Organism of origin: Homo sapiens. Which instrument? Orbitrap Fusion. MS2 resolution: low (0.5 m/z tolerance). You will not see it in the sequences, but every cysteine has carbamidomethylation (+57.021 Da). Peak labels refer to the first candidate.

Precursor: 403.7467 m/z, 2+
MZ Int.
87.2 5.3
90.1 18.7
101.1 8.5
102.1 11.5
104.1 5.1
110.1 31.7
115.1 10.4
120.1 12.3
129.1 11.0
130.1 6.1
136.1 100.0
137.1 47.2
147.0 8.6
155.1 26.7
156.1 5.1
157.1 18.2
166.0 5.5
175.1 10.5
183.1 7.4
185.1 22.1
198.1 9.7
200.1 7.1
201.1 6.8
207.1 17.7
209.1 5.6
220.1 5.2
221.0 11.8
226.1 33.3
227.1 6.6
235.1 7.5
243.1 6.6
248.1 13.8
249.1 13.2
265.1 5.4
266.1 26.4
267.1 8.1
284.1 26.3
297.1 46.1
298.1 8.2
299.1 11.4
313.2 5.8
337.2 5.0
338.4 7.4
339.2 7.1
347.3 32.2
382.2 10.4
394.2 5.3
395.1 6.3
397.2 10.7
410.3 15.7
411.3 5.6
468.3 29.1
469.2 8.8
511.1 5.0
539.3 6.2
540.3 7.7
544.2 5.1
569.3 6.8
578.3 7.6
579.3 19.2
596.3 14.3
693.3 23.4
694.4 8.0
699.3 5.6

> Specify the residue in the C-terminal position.
Residue: lysine (K).

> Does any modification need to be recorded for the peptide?
Affirmative: a heavy SILAC label on K7.

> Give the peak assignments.
y1 +K[Label:13C(6)15N(2)] = 155.1, y2 +E = 284.1, y3 +L = 397.2, y4 +A = 468.3, y5 +Q = 596.3, y6 +P = 693.3, y6^2 = 347.3, b3 +IPQ = 339.2, b4 +A = 410.3, y2-H2O = 266.1, y5-H2O = 578.3, y5-NH3 = 579.3, a2 = 183.1, a4 = 382.2, b4 isotope = 411.3, y4 isotope = 469.2, y6 isotope = 694.4

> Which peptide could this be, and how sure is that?
- IPQALEK[Label:13C(6)15N(2)] [very high, 99%]

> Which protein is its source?
Splicing factor 3B subunit 2 (SF3B2, Q13435), residues 269 to 275.

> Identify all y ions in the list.
y1, y2, y3, y4, y5 and y6.

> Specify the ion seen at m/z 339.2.
The peak at m/z 339.2 is b3: the first 3 residues (IPQ), charge 1+.